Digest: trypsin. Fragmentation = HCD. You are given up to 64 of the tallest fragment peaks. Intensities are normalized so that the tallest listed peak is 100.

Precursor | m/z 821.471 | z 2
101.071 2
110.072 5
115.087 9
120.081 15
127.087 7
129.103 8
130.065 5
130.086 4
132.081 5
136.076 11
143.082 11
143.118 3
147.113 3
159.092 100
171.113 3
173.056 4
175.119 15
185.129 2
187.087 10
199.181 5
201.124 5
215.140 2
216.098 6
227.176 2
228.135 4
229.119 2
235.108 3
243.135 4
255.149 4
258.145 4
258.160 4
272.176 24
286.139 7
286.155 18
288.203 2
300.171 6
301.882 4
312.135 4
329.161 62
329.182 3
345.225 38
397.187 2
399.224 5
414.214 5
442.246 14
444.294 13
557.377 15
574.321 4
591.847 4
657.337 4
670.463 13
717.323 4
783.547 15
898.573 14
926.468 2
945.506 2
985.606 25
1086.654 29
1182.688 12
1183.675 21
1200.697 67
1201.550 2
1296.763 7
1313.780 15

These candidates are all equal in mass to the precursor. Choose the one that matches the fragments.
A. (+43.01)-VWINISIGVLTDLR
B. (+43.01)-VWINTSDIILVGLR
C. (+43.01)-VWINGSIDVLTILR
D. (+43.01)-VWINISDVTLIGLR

B - (+43.01)-VWINTSDIILVGLR. b and y ions with a match: 8 for A, 16 for B, 8 for C and 9 for D.

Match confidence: 0.99
Assignments:
175.119: y1+ +R
288.203: y2+ +L
345.225: y3+ +G
444.294: y4+ +V
557.377: y5+ +L
670.463: y6+ +I
783.547: y7+ +I
898.573: y8+ +D
985.606: y9+ +S
1086.654: y10+ +T
1200.697: y11+ +N
1313.780: y12+ +I
143.082: b1+ +(+43.01)-V
329.161: b2+ +W
442.246: b3+ +I
657.337: b5+ +NT
1182.688: y11-H2O+
1183.675: y11-NH3+
591.847: y11-H2O++
1296.763: y12-NH3+
115.087: a1+
143.118: GL-CO internal
171.113: GL internal
199.181: II-CO internal
201.124: DI-CO internal
216.098: NT internal
227.176: II internal
228.135: IN internal
229.119: DI internal
272.176: WI-CO internal
300.171: WI internal
329.182: INT internal
414.214: WIN internal
159.092: imm(W)